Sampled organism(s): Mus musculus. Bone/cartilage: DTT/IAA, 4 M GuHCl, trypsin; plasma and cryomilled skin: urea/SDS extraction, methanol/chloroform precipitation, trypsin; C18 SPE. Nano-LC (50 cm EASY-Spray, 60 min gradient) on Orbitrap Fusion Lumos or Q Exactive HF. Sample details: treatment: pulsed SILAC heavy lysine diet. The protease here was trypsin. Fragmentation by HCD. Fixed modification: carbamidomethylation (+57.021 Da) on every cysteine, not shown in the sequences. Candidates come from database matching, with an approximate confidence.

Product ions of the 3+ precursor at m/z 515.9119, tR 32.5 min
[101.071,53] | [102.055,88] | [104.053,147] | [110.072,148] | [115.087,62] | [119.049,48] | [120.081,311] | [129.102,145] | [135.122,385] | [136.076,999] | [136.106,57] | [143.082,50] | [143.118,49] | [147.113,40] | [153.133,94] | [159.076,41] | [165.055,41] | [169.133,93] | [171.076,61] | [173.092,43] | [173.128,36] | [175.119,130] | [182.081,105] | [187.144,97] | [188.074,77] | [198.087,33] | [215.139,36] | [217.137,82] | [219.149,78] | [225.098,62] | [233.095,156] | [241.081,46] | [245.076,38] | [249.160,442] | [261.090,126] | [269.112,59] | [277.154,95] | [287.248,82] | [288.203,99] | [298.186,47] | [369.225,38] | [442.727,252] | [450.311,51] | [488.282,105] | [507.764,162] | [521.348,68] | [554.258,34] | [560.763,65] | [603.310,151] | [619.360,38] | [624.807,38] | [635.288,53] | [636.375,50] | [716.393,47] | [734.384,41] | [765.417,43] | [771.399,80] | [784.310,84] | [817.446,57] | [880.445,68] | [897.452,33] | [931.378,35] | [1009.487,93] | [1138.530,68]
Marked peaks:
- 102.055: imm. E
- 104.053: imm. M
- 135.122: y1-H2O
- 136.076: imm. Y
- 136.106: y1-NH3
- 153.133: y1
- 249.160: a2
- 277.154: b2
- 287.248: y2
- 369.225: internal AYK[Label:13C(6)]
- 450.311: y3
- 521.348: y4
- 560.763: y9-H2O^2
- 635.288: y10^2
- 636.375: y5
- 765.417: y6
- 880.445: y7
- 1009.487: y8
- 1138.530: y9
Peptide call: YLMEEDEDAYK[Label:13C(6)]K[Label:13C(6)] (0.99)
Formula: C55[13C]12H100N14O25S | Matched intensity: 45% | Bond coverage: 10 of 11 | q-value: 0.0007 | Source protein: Large ribosomal subunit protein uL18 (Rpl5, P47962) | Species: Mus musculus | Precursor neutral mass: 1544.714 Da